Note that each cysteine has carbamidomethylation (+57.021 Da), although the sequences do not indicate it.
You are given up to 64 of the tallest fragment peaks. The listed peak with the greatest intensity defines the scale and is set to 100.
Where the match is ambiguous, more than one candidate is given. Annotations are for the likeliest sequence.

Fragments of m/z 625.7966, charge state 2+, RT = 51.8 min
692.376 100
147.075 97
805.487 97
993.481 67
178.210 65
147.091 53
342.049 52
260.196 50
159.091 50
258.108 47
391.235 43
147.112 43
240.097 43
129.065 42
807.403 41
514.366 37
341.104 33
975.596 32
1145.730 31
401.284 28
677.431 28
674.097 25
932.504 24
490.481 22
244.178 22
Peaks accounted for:
| m/z | ion |
|---|---|
| 147.112 | y(1) |
| 159.091 | imm W |
| 240.097 | b(2)-H2O |
| 258.108 | b(2) |
| 260.196 | y(2) |
| 391.235 | y(3) |
| 692.376 | y(6) |
| 807.403 | y(7) |
| 993.481 | y(8) |
First choice: EQWDGPFMLK
Confidence: very strong
Could also be: none
PTMs: none
Elemental formula: C58H83N13O16S
Precursor mass error: -1.2 ppm
Explained intensity: 41%
Cleavages seen: 6 of 9
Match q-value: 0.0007
Measured neutral mass: 1249.579 Da

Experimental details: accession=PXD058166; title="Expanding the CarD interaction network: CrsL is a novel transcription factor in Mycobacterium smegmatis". The analysed material came from Mycolicibacterium smegmatis. Sample conditions: material: cells; genotype: wild type (untagged); time: stationary phase (24 h); medium: Middlebrook 7H9 with 0.2% glycerol and 0.05% Tween 80; extract: anti-FLAG immunoprecipitation eluate. The protein sample was treated with trypsin for digestion. The instrument was Orbitrap Fusion Lumos, and the fragmentation method was HCD.